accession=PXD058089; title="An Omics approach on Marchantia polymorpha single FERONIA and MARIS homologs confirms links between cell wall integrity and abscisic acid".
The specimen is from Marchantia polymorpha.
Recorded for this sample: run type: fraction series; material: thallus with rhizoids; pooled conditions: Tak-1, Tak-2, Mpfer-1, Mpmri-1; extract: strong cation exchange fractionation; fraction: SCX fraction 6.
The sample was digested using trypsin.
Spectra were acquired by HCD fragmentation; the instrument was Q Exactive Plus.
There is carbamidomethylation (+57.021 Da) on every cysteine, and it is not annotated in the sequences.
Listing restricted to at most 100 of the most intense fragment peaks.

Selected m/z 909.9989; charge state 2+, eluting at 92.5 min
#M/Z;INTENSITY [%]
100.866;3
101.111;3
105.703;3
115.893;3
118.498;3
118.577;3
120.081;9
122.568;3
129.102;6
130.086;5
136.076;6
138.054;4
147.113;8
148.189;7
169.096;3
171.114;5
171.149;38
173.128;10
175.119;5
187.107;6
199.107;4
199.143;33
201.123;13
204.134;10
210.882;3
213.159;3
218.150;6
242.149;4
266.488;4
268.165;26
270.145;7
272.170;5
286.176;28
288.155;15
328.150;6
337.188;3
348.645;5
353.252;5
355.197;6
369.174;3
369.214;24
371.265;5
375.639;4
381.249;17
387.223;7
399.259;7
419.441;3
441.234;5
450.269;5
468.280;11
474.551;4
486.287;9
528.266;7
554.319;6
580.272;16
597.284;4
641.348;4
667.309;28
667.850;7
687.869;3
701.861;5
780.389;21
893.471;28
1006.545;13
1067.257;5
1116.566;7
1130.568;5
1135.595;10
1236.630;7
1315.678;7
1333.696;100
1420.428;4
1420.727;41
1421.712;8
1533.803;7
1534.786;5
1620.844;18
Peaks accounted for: 147.11 = y1, 204.13 = y2, 580.27 = y6, 667.31 = y7, 780.39 = y8, 893.47 = y9, 1006.55 = y10, 1135.60 = y11, 1236.63 = y12, 1333.70 = y13, 1420.73 = y14, 1533.80 = y15, 1620.84 = y16, 199.14 = b2, 286.18 = b3, 399.26 = b4, 486.29 = b5, 129.10 = y1-H2O, 130.09 = y1-NH3, 187.11 = y2-NH3, 1315.68 = y13-H2O, 701.86 = y14-H2O++, 268.17 = b3-H2O, 381.25 = b4-H2O, 468.28 = b5-H2O, 171.15 = a2, 371.27 = a4, 171.11 = PT-CO internal, 173.13 = SL-CO internal, 199.11 = PT internal, 201.12 = SL internal, 270.15 = SLS-H2O internal, 288.16 = SLS internal, 328.15 = PTE internal, 387.22 = VSLS internal, 441.23 = PTEI internal, 554.32 = PTEIL internal, 120.08 = imm F
Peptide: VVSLSPTEILLSGGFDGK [0.99]
Mods: none | Precursor mass error: +3.2 ppm | Intensity explained: 76% | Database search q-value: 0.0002 | Species: Marchantia polymorpha | Observed mass: 1817.983 Da | Stretches of unproven order: G13-D16